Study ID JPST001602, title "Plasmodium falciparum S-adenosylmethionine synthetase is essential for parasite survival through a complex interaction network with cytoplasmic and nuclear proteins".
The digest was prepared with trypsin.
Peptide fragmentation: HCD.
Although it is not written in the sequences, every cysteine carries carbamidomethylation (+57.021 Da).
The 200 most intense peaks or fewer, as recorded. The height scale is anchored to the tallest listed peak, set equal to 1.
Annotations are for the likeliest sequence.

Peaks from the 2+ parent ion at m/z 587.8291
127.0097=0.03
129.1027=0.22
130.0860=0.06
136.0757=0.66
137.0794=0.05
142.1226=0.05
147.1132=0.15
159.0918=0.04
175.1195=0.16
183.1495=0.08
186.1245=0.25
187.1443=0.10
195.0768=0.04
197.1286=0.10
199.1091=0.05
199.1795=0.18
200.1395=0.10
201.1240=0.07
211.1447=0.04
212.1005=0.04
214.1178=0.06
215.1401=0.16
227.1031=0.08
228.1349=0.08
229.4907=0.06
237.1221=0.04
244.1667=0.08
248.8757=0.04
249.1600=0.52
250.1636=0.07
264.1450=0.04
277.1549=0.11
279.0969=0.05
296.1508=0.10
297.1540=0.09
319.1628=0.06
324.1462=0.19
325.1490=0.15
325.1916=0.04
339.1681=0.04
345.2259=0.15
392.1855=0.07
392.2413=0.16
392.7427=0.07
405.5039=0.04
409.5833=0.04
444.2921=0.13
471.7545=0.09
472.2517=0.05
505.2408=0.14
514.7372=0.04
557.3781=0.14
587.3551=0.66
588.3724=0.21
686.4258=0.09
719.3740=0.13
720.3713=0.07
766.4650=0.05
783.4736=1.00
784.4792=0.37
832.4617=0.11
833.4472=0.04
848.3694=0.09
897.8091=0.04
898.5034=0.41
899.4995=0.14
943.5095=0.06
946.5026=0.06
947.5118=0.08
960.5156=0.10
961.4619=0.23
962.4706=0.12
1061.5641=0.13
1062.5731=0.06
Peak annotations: 147.1132 y1 +K | 319.1628 y3 +GD | 505.2408 y4 +W | 719.3740 y6 +TI | 832.4617 y7 +I | 960.5156 y8 +Q | 1061.5641 y9 +T | 215.1401 b2 +IT | 129.1027 y1-H2O | 130.0860 y1-NH3 | 471.7545 y8-H2O(2+) | 197.1286 b2-H2O | 325.1916 b3-H2O | 187.1443 a2 | 159.0918 W immonium | 472.2517 y8-H2O(2+) isotope | 720.3713 y6 isotope | 1062.5731 y9 isotope
Possible identities:
1) ITQITIWGDK | 99%
Modifications: none | Molecular formula: C54H87N13O16 | Theoretical neutral mass: 1173.6394 Da | Precursor error: +3.6 ppm | Backbone bonds with an ion: 7 of 9